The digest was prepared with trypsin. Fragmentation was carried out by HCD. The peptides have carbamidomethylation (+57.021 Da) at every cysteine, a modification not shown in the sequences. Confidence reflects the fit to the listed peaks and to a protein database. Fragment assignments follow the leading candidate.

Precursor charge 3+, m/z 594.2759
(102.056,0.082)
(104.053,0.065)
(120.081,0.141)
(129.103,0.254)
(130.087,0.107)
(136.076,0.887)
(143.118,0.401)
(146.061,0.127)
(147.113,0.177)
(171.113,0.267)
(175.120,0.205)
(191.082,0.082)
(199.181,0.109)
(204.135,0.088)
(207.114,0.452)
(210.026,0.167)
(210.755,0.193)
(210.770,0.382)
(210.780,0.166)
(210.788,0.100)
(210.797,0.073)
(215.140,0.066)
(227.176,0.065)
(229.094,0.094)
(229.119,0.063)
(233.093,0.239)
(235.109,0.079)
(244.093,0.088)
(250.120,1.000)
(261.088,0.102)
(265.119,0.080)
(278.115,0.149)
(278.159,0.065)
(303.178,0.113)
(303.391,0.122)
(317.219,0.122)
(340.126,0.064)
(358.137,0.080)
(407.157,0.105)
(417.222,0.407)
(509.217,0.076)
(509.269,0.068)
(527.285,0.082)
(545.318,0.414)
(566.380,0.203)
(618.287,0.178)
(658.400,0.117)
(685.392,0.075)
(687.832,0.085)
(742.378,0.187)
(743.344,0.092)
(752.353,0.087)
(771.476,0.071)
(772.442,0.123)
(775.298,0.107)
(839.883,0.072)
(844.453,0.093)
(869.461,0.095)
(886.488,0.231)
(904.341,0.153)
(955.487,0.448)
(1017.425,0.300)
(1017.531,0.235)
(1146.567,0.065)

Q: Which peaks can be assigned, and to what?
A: 175.12 -> y1, 303.18 -> y2, 417.22 -> y3, 545.32 -> y4, 658.40 -> y5, 772.44 -> y6, 886.49 -> y7, 1017.53 -> y8, 509.27 -> y8++, 1146.57 -> y9, 687.83 -> y11++, 752.35 -> y12++, 278.12 -> b2, 407.16 -> b3, 869.46 -> y7-NH3, 743.34 -> y12-H2O++, 261.09 -> b2-NH3, 250.12 -> a2, 229.09 -> int. NN, 244.09 -> int. EN, 340.13 -> int. ENN-H2O, 358.14 -> int. ENN, 102.06 -> immonium E, 104.05 -> immonium M, 136.08 -> immonium Y

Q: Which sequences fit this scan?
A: NYENNEMNNIKNQR
Posterior probability: 99%